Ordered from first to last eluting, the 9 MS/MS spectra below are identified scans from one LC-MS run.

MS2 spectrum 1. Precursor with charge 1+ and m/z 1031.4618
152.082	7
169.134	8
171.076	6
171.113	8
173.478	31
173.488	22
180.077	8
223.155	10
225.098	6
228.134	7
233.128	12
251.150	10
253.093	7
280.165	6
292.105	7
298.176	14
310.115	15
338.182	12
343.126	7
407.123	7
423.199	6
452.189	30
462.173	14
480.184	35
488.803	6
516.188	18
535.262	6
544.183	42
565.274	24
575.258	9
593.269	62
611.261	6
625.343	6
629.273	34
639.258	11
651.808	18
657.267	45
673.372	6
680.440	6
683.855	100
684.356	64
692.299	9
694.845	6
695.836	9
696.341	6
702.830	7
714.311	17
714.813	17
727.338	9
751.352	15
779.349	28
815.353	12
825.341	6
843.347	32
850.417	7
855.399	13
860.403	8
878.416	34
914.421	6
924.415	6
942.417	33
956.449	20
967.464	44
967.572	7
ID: SM(+15.99)GDHLWVA (confidence 0.99)
Bond coverage: 5 of 8 | Source protein: Glutamine synthetase (GLUL, P15104)
Assigned peaks:
- 171.08: b2-CH4SO
- 171.11: y2-H2O
- 343.13: b4-CH4SO
- 407.12: b4
- 480.18: b5-CH4SO
- 516.19: a5
- 544.18: b5
- 593.27: b6-CH4SO
- 625.34: y5
- 629.27: a6
- 639.26: b6-H2O
- 657.27: b6
- 779.35: b7-CH4SO
- 815.35: a7
- 825.34: b7-H2O
- 843.35: b7
- 878.42: b8-CH4SO
- 914.42: a8
- 942.42: b8
- 967.46: precursor-CH4SO

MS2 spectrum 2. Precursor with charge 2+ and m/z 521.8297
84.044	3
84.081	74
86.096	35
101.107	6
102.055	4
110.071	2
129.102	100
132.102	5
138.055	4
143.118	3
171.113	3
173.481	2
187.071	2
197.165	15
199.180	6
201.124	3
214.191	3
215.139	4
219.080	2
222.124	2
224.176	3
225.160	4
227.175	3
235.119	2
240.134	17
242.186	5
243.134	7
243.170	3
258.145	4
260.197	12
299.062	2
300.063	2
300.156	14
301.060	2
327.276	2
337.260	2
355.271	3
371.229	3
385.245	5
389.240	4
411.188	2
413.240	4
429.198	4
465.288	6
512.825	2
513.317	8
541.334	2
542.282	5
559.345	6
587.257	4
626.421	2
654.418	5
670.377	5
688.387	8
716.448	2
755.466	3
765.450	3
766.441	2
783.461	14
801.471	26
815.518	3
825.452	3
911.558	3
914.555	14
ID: KILEGLEKL (confidence 0.99)
Bond coverage: 8 of 8 | Source protein: Microtubule-associated protein 1A (MAP1A, P78559)
Assigned peaks:
- 84.04: imm E-H2O
- 84.08: imm K-NH3
- 86.10: imm L/I
- 101.11: a1
- 102.06: imm E
- 132.10: y1
- 214.19: a2
- 224.18: b2-H2O
- 225.16: b2-NH3
- 242.19: b2
- 243.17: y2-NH3
- 260.20: y2
- 300.16: int(LEG)
- 327.28: a3
- 337.26: b3-H2O
- 355.27: b3
- 371.23: y3-H2O
- 389.24: y3
- 413.24: int(ILEG)
- 429.20: int(EGLE)
- 512.83: precursor-H2O++
- 513.32: precursor-NH3++
- 541.33: b5
- 559.35: y5
- 626.42: a6
- 654.42: b6
- 670.38: y6-H2O
- 688.39: y6
- 755.47: a7
- 765.45: b7-H2O
- 766.44: b7-NH3
- 783.46: b7
- 801.47: y7
- 911.56: b8
- 914.56: y8

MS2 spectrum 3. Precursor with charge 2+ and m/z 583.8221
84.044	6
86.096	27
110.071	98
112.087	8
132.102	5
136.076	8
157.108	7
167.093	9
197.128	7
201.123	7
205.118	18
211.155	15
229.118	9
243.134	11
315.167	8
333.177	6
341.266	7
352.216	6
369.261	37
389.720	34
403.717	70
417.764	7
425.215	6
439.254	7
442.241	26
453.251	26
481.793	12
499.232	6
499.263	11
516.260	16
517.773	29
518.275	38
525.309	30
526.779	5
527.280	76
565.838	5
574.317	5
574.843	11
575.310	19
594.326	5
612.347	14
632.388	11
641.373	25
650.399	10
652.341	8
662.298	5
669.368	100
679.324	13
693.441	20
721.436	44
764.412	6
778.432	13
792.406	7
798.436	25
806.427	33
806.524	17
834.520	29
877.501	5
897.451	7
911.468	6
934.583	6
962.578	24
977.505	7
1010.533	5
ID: RVMEYISRL (confidence 0.90)
Bond coverage: 6 of 8 | Source protein: Clathrin heavy chain 2 (CLTCL1, P53675)
Assigned peaks:
- 84.04: imm E-H2O
- 86.10: imm L/I
- 112.09: imm R-NH3
- 132.10: y1
- 136.08: imm Y
- 499.23: b4-NH3
- 516.26: b4
- 518.28: b8++
- 575.31: precursor-NH3++
- 662.30: b5-NH3
- 679.32: b5
- 764.41: a6
- 792.41: b6
- 911.47: y7
- 1010.53: y8
Probable co-eluting peptide: RVLPPSALQSV (2+), giving y2 205.12, y3 333.18, b3 369.26, b6 650.40, b7 721.44, y8 798.44, b8 834.52, b9 962.58

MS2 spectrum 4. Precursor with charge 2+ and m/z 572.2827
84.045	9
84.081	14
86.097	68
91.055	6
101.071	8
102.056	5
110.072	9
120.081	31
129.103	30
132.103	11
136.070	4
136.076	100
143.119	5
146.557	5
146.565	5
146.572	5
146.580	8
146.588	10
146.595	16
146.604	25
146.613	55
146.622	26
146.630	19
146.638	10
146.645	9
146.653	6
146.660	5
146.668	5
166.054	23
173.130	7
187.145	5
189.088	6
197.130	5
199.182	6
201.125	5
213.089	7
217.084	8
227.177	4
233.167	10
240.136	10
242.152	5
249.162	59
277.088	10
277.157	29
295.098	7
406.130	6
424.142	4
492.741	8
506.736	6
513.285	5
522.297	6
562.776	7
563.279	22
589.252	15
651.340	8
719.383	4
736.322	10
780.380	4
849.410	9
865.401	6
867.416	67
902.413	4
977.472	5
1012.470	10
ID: YLSEEKDFL (confidence 0.99)
Bond coverage: 6 of 8 | Source protein: Thyrotropin-releasing hormone-degrading ectoenzyme (TRHDE, Q9UKU6)
Assigned peaks:
- 84.05: imm E-H2O
- 84.08: imm K-NH3
- 86.10: imm L/I
- 102.06: imm E
- 120.08: imm F
- 132.10: y1
- 136.08: imm Y
- 173.13: int(LS-CO)
- 189.09: int(SE-CO)
- 201.13: int(LS)
- 217.08: int(SE)
- 249.16: a2
- 277.16: b2
- 506.74: b8++
- 522.30: y4
- 563.28: precursor-H2O++
- 651.34: y5
- 780.38: y6
- 849.41: y7-H2O
- 865.40: b7
- 867.42: y7
- 1012.47: b8

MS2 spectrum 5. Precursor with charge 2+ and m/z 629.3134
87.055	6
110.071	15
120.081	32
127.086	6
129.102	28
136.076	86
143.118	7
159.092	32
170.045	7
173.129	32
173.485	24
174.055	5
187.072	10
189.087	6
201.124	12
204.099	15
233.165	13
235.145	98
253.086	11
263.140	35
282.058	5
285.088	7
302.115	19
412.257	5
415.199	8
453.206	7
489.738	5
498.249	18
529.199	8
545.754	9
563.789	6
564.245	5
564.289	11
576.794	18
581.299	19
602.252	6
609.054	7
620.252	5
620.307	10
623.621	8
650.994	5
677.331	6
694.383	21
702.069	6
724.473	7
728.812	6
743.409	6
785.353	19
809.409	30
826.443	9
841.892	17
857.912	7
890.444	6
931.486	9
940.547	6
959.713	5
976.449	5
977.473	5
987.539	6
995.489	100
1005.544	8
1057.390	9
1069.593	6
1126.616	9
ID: YVWDIKSIM(+15.99)S (confidence 0.99)
Bond coverage: 7 of 9 | Source protein: Protein O-GlcNAcase (OGA, O60502)
Assigned peaks:
- 136.08: imm Y
- 159.09: imm W
- 173.13: int(SI-CO)
- 189.09: y2-CH4SO
- 201.12: int(SI)
- 235.15: a2
- 253.09: y2
- 263.14: b2
- 302.12: int(WD)
- 415.20: int(WDI)
- 453.21: y4
- 489.74: y8-NH3++
- 498.25: y8++
- 564.25: b4
- 576.79: b9++
- 581.30: y5
- 620.31: precursor-H2O++
- 677.33: b5
- 694.38: y6
- 809.41: y7
- 931.49: y8-CH4SO
- 977.47: y8-H2O
- 987.54: b8-H2O
- 995.49: y8
- 1005.54: b8

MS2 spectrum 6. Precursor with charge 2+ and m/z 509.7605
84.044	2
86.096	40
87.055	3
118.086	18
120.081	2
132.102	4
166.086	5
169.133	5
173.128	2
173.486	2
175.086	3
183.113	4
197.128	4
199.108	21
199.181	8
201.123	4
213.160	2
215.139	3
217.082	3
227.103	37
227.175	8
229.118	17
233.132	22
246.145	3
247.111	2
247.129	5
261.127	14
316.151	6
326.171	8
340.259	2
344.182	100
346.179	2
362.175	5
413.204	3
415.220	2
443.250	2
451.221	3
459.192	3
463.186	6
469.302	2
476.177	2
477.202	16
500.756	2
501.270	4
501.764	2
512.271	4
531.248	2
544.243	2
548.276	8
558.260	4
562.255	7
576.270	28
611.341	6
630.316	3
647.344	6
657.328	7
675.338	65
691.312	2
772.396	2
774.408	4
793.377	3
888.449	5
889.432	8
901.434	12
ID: M(+15.99)ITDVVPEV (confidence 0.99)
Bond coverage: 7 of 8 | Source protein: TOX high mobility group box family member 4 (TOX4, O94842)
Assigned peaks:
- 84.04: imm E-H2O
- 86.10: imm L/I
- 118.09: y1
- 197.13: b2-CH4SO
- 199.11: int(PE-CO)
- 215.14: int(IT)
- 217.08: int(TD)
- 227.10: int(PE)
- 229.12: y2-H2O
- 233.13: a2
- 247.13: y2
- 261.13: b2
- 316.15: int(TDV)
- 326.17: y3-H2O
- 344.18: y3
- 362.18: b3
- 413.20: b4-CH4SO
- 415.22: int(TDVV)
- 443.25: y4
- 459.19: b4-H2O
- 477.20: b4
- 500.76: precursor-H2O++
- 512.27: b5-CH4SO
- 548.28: a5
- 558.26: b5-H2O
- 576.27: b5
- 611.34: b6-CH4SO
- 647.34: a6
- 657.33: b6-H2O
- 675.34: b6
- 772.40: b7
- 901.43: b8
Probable co-eluting peptide: ILLEGTM(+15.99)NL (2+), giving y1 132.10, b2 227.18, y2 246.15, b3 340.26, b4 469.30, b7 774.41, y7 793.38, b8 888.45

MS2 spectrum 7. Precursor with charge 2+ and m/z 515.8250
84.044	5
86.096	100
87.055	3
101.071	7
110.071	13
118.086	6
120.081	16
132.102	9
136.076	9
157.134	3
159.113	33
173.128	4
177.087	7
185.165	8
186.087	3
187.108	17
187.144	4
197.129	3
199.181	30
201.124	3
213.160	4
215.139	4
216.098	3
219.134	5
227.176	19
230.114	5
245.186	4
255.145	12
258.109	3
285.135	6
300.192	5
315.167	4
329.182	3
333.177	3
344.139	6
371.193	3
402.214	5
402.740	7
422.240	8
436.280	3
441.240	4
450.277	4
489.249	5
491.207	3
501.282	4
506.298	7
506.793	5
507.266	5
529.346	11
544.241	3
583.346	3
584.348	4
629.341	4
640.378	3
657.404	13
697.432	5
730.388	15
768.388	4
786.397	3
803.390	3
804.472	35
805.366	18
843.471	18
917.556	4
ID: LLFQGRALL (confidence 0.99)
Bond coverage: 6 of 8 | Source protein: Mpv17-like protein 2 (MPV17L2, Q567V2)
Assigned peaks:
- 84.04: imm Q-NH3
- 86.10: imm L/I
- 101.07: imm Q
- 120.08: imm F
- 132.10: y1
- 186.09: int(QG)
- 199.18: a2
- 227.18: b2
- 245.19: y2
- 402.74: y7++
- 450.28: b8++
- 529.35: y5
- 640.38: y6-NH3
- 657.40: y6
- 804.47: y7
- 917.56: y8
Probable co-eluting peptide: SVITQVFHV (2+), giving y1 118.09, b2 187.11, y2 255.15, b3 300.19, y3 402.21, y4 501.28, y5 629.34, y6 730.39, y7 843.47

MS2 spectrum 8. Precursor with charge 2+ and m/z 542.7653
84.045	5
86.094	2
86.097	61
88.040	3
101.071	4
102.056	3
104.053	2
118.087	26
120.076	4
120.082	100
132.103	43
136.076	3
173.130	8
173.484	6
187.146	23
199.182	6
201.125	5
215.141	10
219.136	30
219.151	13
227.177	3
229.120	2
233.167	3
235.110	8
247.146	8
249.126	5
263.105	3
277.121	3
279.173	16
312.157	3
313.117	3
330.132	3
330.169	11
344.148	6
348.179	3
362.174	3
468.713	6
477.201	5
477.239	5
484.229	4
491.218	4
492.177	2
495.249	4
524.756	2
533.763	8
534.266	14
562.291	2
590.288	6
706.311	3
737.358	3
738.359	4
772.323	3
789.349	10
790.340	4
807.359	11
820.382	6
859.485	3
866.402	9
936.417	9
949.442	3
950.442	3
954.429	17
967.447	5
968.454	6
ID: FVDDLFETV (confidence 0.99)
Bond coverage: 7 of 8 | Source protein: Plexin-A3 (PLXNA3, P51805)
Assigned peaks:
- 84.05: imm E-H2O
- 86.10: imm L/I
- 88.04: imm D
- 102.06: imm E
- 118.09: y1
- 120.08: imm F
- 201.13: y2-H2O
- 219.14: y2
- 219.15: a2
- 229.12: int(DL)
- 247.15: b2
- 249.13: int(FE-CO)
- 277.12: int(FE)
- 330.13: int(VDD)
- 330.17: y3-H2O
- 344.15: int(DDL)
- 348.18: y3
- 362.17: b3
- 477.20: b4
- 477.24: y4-H2O
- 491.22: int(DDLF)
- 495.25: y4
- 533.76: precursor-H2O++
- 562.29: a5
- 590.29: b5
- 737.36: b6
- 820.38: y7-H2O
- 866.40: b7
- 949.44: b8-H2O
- 950.44: b8-H2O iso1
- 967.45: b8
- 968.45: b8 iso1

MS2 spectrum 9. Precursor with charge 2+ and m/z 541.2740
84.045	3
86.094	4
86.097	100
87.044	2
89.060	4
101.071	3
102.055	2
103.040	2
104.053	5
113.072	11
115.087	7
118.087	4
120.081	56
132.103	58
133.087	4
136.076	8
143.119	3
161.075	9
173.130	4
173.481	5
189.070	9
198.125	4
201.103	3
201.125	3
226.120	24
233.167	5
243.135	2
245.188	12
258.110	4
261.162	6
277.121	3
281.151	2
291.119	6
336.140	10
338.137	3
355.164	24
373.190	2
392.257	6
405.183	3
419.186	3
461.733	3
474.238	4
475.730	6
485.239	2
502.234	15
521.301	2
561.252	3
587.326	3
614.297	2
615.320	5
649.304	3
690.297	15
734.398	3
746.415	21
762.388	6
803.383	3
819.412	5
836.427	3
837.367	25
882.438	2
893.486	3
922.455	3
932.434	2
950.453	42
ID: GMFPQEFII (confidence 0.99)
Bond coverage: 6 of 8 | Source protein: Intraflagellar transport protein 25 homolog (IFT25, Q9Y547)
Assigned peaks:
- 84.05: imm E-H2O
- 86.10: imm L/I
- 101.07: imm Q
- 102.06: imm E
- 104.05: imm M
- 120.08: imm F
- 132.10: y1
- 161.08: a2
- 189.07: b2
- 198.13: int(PQ-CO)
- 226.12: int(PQ)
- 233.17: int(FI-CO)
- 245.19: y2
- 258.11: int(QE)
- 261.16: int(FI)
- 277.12: int(EF)
- 336.14: b3
- 355.16: int(PQE)
- 373.19: int(FPQ)
- 392.26: y3
- 405.18: int(QEF)
- 502.23: int(FPQE)
- 521.30: y4
- 561.25: b5
- 615.32: int(PQEFI)
- 690.30: b6
- 746.42: y6
- 837.37: b7
- 893.49: y7
- 922.46: a8
- 932.43: b8-H2O
- 950.45: b8

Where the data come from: Biological source: Homo sapiens. The peptides were analyzed without enzymatic digestion. Instrument: Orbitrap Fusion (fragmentation by HCD).